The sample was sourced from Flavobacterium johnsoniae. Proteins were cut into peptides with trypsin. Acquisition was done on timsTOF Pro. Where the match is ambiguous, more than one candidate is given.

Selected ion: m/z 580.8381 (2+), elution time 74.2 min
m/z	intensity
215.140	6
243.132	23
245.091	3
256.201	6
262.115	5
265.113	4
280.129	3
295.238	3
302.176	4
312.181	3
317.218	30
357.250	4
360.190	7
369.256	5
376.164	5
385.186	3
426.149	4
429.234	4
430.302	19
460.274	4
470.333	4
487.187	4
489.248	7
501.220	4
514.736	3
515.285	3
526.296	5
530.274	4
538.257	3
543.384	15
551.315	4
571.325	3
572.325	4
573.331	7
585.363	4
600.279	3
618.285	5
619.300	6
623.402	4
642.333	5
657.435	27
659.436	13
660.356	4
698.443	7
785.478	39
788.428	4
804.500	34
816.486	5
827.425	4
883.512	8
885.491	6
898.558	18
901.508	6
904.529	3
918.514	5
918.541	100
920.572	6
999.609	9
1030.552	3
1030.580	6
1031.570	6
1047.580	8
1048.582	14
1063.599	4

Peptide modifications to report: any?
No.

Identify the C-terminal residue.
That is lysine (K).

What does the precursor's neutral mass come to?
Taking the proton mass 1.00728 off the m/z and then multiplying by 2 gives 1159.662 Da.

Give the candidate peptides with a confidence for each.
LENFNILGLK
Chance of being right: 0.99
Other possibilities: n/a

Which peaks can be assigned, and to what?
918.541 -> y8; 804.500 -> y7; 317.218 -> y3; 657.435 -> y6; 243.132 -> b2; 430.302 -> y4; 543.384 -> y5; 1047.580 -> y9; 489.248 -> NFNI internal; 215.140 -> a2; 901.508 -> y8-17; 376.164 -> NFN internal; 618.285 -> b5; 827.425 -> b7-17; 572.325 -> parent-17^2; 600.279 -> b5-18; 1030.552 -> y9-17; 515.285 -> y9-18^2

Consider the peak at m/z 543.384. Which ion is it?
m/z 543.384 is due to y5, that is, the last 5 residues (ILGLK), charge 1+.